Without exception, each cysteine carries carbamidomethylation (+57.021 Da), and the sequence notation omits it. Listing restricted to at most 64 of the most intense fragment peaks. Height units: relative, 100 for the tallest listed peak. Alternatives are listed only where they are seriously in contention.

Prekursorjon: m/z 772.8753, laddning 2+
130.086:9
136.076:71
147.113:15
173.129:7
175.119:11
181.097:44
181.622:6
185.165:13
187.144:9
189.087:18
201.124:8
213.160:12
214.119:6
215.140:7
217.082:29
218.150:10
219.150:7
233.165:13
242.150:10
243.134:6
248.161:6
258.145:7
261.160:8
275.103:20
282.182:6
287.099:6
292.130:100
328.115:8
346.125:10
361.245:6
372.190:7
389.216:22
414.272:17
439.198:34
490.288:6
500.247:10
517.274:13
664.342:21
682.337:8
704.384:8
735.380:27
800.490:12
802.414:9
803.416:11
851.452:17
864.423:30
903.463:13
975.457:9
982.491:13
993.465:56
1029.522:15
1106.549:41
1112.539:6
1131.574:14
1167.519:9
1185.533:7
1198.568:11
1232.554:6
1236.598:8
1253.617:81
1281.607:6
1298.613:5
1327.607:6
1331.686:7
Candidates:
  YQFLEEAFQNQK	high, 95%
Molecular formula: C71H101N17O22 | Calculated monoisotopic mass: 1543.7307 Da | Backbone bonds with an ion: 9 of 11 | Order taken from the database: Y1-Q2, N10-Q11
Fragment assignments: y1 +K at 147.113, y3 +NQ at 389.216, y4 +Q at 517.274, y5 +F at 664.342, y6 +A at 735.380, y7 +E at 864.423, y8 +E at 993.465, y9 +L at 1106.549, y10 +F at 1253.617, b2 +YQ at 292.130, b3 +F at 439.198, y1-NH3 at 130.086, y2-NH3 at 258.145, y3-NH3 at 372.190, y4-NH3 at 500.247, y8-H2O at 975.457, y10-NH3 at 1236.598, y11-H2O(2+) at 682.337, b2-NH3 at 275.103, int(LE-CO) at 215.140, int(FL-CO) at 233.165, int(LE) at 243.134, int(FL) at 261.160, imm(Y) at 136.076

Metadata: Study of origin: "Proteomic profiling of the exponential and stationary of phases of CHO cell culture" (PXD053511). The sample derives from Cricetulus griseus. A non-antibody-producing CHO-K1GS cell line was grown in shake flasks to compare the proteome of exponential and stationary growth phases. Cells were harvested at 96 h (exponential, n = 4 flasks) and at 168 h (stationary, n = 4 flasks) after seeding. Sample details: strain: CHO-K1GS (non-antibody producing); material: cell pellet; medium: CD FortiCHO with 4 mM L-glutamine; treatment: cycloheximide before harvest; dose: 100 µg/ml for 5 min; time: 96 h (exponential phase). The proteins had been digested by trypsin. Which instrument and fragmentation? Orbitrap Eclipse and HCD.